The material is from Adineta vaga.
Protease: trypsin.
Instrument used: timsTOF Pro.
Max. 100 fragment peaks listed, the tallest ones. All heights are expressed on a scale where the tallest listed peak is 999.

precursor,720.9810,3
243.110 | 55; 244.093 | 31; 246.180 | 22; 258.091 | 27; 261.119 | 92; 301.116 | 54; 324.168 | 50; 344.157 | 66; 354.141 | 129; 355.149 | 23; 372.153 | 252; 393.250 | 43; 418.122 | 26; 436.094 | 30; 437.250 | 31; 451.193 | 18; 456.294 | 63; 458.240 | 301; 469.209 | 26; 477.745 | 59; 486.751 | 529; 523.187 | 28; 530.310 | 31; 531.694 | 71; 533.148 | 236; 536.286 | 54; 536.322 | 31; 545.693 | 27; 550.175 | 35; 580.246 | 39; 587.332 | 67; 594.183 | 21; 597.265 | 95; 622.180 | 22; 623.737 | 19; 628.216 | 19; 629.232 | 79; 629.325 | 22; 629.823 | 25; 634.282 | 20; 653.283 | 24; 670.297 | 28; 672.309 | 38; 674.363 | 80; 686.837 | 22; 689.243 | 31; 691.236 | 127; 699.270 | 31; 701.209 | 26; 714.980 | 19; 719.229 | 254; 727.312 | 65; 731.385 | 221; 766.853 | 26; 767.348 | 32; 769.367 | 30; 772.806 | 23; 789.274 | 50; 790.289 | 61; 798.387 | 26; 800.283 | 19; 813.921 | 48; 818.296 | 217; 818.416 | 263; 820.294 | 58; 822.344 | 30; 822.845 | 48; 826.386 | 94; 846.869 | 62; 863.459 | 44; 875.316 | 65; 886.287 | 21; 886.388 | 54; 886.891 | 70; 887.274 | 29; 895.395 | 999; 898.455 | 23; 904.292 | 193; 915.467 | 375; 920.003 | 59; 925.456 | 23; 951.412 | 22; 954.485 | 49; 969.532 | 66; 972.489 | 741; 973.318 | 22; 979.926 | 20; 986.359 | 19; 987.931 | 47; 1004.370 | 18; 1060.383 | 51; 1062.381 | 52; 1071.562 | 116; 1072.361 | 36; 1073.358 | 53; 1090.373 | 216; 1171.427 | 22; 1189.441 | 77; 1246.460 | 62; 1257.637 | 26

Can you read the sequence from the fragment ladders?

A precursor at m/z 720.9810 with charge 3+ means a neutral mass of 2159.921 Da.

y ladder as read from the C-terminus, with water plus a proton (19.018) as the base:
y2 246.180: +227.162 = a gap that fits K + V (order open)
y3 393.250: +147.070 = F
y4 530.310: +137.060 = H
y5 587.332: +57.022 = G
y6 674.363: +87.031 = S
y7 731.385: +57.022 = G
y8 818.416: +87.031 = S
y9 915.467: +97.051 = P
y10 972.489: +57.022 = G
y11 1071.562: +99.073 = V
y12 1257.637: +186.075 = W
From the last y ion to the intact peptide (MH+): 903.29 = an unread stretch

b ions read from the N-terminal end; the starting point is a proton (1.007):
b ion 244.093: +243.086 = a gap that fits D + Q, or E + N, or G + W (order open)
b ion 372.153: +128.060 = Q
b ion 469.209: +97.056 = P
b ion 629.232: +160.023 = C(+57.02)
b ion 789.274: +160.042 = C(+57.02)
b ion 904.292: +115.018 = D
b ion 1090.373: +186.081 = W
b ion 1189.441: +99.068 = V
b ion 1246.460: +57.019 = G

What the steps support is [gap 243.086]QPC[+57.0215]C[+57.0215]DWVGPSGSGHF[gap 227.162]; they leave the rest open.

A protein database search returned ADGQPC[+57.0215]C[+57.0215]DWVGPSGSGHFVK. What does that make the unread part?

ADG weighs 243.086, for the gap of 243.086.
VK weighs 227.163, for the gap of 227.162.
Peptide mass: 2159.915 Da (calculated).

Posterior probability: 99%
Ion assignments:
m/z 246.180: y2
m/z 393.250: y3
m/z 530.310: y4
m/z 587.332: y5
m/z 674.363: y6
m/z 731.385: y7
m/z 818.416: y8
m/z 915.467: y9
m/z 458.240: y9²⁺
m/z 972.489: y10
m/z 486.751: y10²⁺
m/z 1071.562: y11
m/z 536.286: y11²⁺
m/z 1257.637: y12
m/z 629.325: y12²⁺
m/z 686.837: y13²⁺
m/z 766.853: y14²⁺
m/z 846.869: y15²⁺
m/z 895.395: y16²⁺
m/z 987.931: y18²⁺
m/z 244.093: b3
m/z 372.153: b4
m/z 469.209: b5
m/z 629.232: b6
m/z 789.274: b7
m/z 904.292: b8
m/z 1090.373: b9
m/z 1189.441: b10
m/z 1246.460: b11
m/z 898.455: y9-NH3
m/z 954.485: y10-H2O
m/z 477.745: y10-H2O²⁺
m/z 886.388: y16-H2O²⁺
m/z 886.891: y16-NH3²⁺
m/z 354.141: b4-H2O
m/z 451.193: b5-H2O
m/z 886.287: b8-H2O
m/z 887.274: b8-NH3
m/z 1072.361: b9-H2O
m/z 1073.358: b9-NH3
m/z 1171.427: b10-H2O
m/z 344.157: a4
m/z 1062.381: a9
m/z 714.980: parent-H2O³⁺
m/z 258.091: int PC[+57.0215]
m/z 301.116: int DGQ
m/z 418.122: int PC[+57.0215]C[+57.0215]
m/z 436.094: int C[+57.0215]C[+57.0215]D
m/z 533.148: int PC[+57.0215]C[+57.0215]D
m/z 622.180: int C[+57.0215]C[+57.0215]DW
m/z 719.229: int PC[+57.0215]C[+57.0215]DW
m/z 818.296: int PC[+57.0215]C[+57.0215]DWV
m/z 629.823: y12²⁺+i
m/z 767.348: y14²⁺+i
Likely co-fragmented peptide: SHVIVMAATNRPNSIDPALR [z=3] - b3 324.168, b4 437.250, y4 456.294, b5 536.322